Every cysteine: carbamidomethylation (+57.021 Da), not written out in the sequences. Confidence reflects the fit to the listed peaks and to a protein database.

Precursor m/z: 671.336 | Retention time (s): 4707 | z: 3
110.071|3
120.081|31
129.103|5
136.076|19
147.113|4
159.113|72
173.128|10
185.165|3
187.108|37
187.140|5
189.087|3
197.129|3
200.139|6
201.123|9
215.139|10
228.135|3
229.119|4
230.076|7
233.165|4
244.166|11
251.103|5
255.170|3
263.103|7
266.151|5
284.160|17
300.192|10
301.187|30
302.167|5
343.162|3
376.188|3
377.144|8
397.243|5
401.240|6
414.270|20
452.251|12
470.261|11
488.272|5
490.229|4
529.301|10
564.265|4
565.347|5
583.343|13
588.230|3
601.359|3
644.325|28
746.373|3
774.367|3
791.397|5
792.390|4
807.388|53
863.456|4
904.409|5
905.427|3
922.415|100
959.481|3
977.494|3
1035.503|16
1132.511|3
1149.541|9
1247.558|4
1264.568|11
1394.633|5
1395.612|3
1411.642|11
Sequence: SVITSIFDNLDYDDIGPK (near certain, 99%)
Modifications: none | Calculated monoisotopic mass: 2010.9786 Da | Share of listed intensity explained: 88% | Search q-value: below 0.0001 | From protein: Rhomboid 5 homolog 1b (Drosophila) (LOC118287910, A0A8D3CDU4) | Position in protein: 10-27 | Order not fixed by the main ion series: S1-V2
Annotated peaks: 120.081 = F immonium | 129.103 = y1-H2O | 136.076 = Y immonium | 147.113 = y1 | 159.113 = a2 | 173.128 = int(SI-CO) | 187.108 = b2 | 189.087 = int(TS) | 197.129 = int(IT-H2O) | 200.139 = int(NL-CO) | 201.123 = int(SI) | 215.139 = int(IT) | 228.135 = int(NL) | 229.119 = int(LD) | 230.076 = int(DN) | 244.166 = y2 | 263.103 = int(FD) | 284.160 = y3-NH3 | 300.192 = b3 | 301.187 = y3 | 343.162 = int(DNL) | 376.188 = int(IFD) | 377.144 = int(FDN) | 397.243 = y4-NH3 | 401.240 = b4 | 414.270 = y4 | 470.261 = b5-H2O | 488.272 = b5 | 490.229 = int(IFDN) | 529.301 = y5 | 583.343 = b6-H2O | 601.359 = b6 | 644.325 = y6 | 807.388 = y7 | 863.456 = b8 | 904.409 = y8-H2O | 922.415 = y8 | 959.481 = b9-H2O | 977.494 = b9 | 1035.503 = y9 | 1132.511 = y10-NH3 | 1149.541 = y10 | 1264.568 = y11 | 1411.642 = y12

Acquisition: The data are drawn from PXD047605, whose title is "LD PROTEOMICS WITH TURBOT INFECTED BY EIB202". Sample source (organism): Scophthalmus maximus. Turbot were injected intraperitoneally with PBS, live Edwardsiella piscicida EIB202, or inactivated EIB202 to test how immune stimulation changes the liver lipid droplet proteome. Liver lipid droplets were isolated 48 hours after injection and analysed by label-free quantitative proteomics. Recorded for this sample: material: liver lipid droplets; time: 48 hours post-injection; treatment: PBS injection (control). The protease used was trypsin. The mass spectrometer used was Q Exactive HF, with HCD as the fragmentation method.